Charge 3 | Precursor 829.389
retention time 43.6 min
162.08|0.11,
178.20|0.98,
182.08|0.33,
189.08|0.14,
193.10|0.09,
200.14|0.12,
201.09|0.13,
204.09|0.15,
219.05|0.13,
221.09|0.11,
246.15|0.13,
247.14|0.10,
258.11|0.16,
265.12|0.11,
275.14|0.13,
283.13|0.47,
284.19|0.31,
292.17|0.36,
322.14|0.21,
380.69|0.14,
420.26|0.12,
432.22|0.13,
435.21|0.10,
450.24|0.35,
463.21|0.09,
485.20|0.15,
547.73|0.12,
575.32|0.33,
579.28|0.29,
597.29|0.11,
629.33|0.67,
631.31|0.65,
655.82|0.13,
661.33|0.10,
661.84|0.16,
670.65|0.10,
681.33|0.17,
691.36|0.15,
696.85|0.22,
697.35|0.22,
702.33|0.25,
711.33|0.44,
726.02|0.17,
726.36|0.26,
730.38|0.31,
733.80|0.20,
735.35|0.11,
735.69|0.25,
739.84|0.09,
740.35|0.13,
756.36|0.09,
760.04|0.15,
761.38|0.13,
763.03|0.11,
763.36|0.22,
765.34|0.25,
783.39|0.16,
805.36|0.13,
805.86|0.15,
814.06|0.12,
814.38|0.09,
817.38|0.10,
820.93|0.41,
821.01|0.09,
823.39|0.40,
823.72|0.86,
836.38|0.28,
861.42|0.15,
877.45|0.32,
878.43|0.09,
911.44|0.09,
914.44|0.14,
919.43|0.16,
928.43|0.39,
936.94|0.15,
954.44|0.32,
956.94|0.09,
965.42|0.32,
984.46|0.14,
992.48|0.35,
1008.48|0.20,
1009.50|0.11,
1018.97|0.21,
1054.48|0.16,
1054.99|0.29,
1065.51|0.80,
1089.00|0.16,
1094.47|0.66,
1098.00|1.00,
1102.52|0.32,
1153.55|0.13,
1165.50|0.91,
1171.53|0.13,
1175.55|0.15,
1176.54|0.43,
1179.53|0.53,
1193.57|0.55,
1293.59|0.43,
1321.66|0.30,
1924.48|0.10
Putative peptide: KYSAEGEAEEAKQGMFVKGYTY (almost certain, 99%)
Calculated monoisotopic mass: 2485.1471 Da | Explained intensity: 70% | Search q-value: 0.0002 | Observed mass: 2485.145 Da | Residues the ladder does not order: G6-E7, G19-Y20
Peak identities: 1098.00 (y20++) | 1165.50 (b11) | 823.72 (parent-NH3+++) | 1065.51 (y9) | 1094.47 (b10) | 631.31 (y5) | 1193.57 (y10) | 1179.53 (y21++) | 283.13 (y2) | 711.33 (b13++) | 1293.59 (b12) | 1176.54 (y10-NH3) | 823.39 (parent-H2O+++) | 928.43 (b17++) | 292.17 (b2) | 992.48 (b18++) | 450.24 (b4) | 182.08 (y1) | 1102.52 (b20++) | 954.44 (y17++) | 877.45 (y7) | 965.42 (b9) | 730.38 (y6) | 1321.66 (y11) | 1054.99 (y19++ isotope) | 579.28 (b5) | 836.38 (b8) | 765.34 (b7) | 702.33 (b13-H2O++) | 697.35 (y12++ isotope) | 696.85 (y12++) | 1018.97 (y18++) | 322.14 (int. YSA) | 1008.48 (y8) | 258.11 (int. AEG) | 919.43 (b17-H2O++) | 1054.48 (y19++) | 1089.00 (y20-H2O++) | 485.20 (y4-H2O) | 805.86 (b15++ isotope) | 1175.55 (y10-H2O) | 861.42 (y15++) | 432.22 (b4-H2O) | 761.38 (y13++) | 805.36 (b15++) | 740.35 (b14++ isotope) | 275.14 (b2-NH3) | 201.09 (int. AE) | 200.14 (int. AK) | 547.73 (b10++) | 265.12 (y2-H2O) | 597.29 (y10++) | 221.09 (int. GY) | 817.38 (y14-NH3++) | 247.14 (int. FV) | 661.33 (y11++) | 435.21 (int. GMFV) | 739.84 (b14++) | 193.10 (int. GY-CO)

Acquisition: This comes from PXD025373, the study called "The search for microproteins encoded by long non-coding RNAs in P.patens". Source organism: Physcomitrium patens. Endogenous peptide extraction as described previously; LC-MS/MS on a Q Exactive HF. Sample conditions: material: gametophore; extract: endogenous peptides. Prep note: protease digestion skipped. Acquired on Q Exactive HF with HCD.